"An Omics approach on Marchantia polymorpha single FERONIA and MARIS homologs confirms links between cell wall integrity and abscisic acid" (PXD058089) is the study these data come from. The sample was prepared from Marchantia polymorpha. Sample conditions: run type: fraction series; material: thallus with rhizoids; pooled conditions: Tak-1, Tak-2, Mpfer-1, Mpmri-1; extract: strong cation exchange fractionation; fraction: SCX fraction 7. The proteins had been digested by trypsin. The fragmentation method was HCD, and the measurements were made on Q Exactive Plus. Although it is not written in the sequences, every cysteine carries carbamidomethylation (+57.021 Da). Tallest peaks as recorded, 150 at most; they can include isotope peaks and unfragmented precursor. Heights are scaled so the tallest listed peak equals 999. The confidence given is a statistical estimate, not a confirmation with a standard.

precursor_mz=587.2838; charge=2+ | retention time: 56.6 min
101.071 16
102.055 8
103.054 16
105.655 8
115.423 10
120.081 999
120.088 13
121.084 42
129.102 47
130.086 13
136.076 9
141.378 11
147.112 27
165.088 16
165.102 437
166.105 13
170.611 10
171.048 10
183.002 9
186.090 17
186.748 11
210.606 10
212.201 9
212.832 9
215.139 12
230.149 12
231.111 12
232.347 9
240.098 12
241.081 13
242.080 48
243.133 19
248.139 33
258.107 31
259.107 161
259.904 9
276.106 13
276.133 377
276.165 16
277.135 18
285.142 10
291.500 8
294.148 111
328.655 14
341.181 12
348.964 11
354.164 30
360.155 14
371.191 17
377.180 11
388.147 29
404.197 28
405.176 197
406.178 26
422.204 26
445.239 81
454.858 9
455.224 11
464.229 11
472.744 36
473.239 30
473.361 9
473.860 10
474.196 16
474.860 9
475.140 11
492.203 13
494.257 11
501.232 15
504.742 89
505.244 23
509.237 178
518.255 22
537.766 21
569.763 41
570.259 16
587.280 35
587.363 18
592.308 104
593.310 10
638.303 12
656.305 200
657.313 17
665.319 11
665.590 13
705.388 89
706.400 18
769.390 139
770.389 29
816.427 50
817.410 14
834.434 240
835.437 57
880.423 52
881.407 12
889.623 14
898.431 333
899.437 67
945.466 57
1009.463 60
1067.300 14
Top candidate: FQELFSQM[+15.9949]K (prob. 0.99)
Mods: oxidation on M8
Elemental formula: C53H80N12O16S
Precursor mass error: -0.5 ppm
Intensity explained: 76%
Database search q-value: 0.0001
Source protein: Clathrin heavy chain (AXG93_2402s1260, A0A176VTJ1)
Residues: 381-389
Species: Marchantia polymorpha
Neutral mass: 1172.553 Da
Peak annotations: 101.071 is imm. Q, 102.055 is imm. E, 120.081 is imm. F, 121.084 is imm. F M+1, 129.102 is y1-H2O, 130.086 is y1-NH3, 147.112 is y1, 215.139 is int EL-CO, 230.149 is y2-CH4SO, 240.098 is int QE-H2O, 243.133 is int EL, 248.139 is a2, 258.107 is int QE, 259.107 is b2-NH3, 276.133 is b2, 277.135 is b2 M+1, 294.148 is y2, 328.655 is y5^2, 371.191 is int QEL, 377.180 is a3, 388.147 is b3-NH3, 404.197 is y3-H2O, 405.176 is b3, 406.178 is b3 M+1, 422.204 is y3, 445.239 is y4-CH4SO, 501.232 is b4-NH3, 504.742 is y8-H2O^2, 505.244 is y8-H2O^2 M+1, 509.237 is y4, 518.255 is b4, 587.280 is precursor^2, 592.308 is y5-CH4SO, 593.310 is y5-CH4SO M+1, 656.305 is y5, 657.313 is y5 M+1, 705.388 is y6-CH4SO, 769.390 is y6, 770.389 is y6 M+1, 834.434 is y7-CH4SO, 835.437 is y7-CH4SO M+1, 880.423 is b7, 881.407 is y7-NH3, 898.431 is y7, 899.437 is y7 M+1, 1009.463 is y8-NH3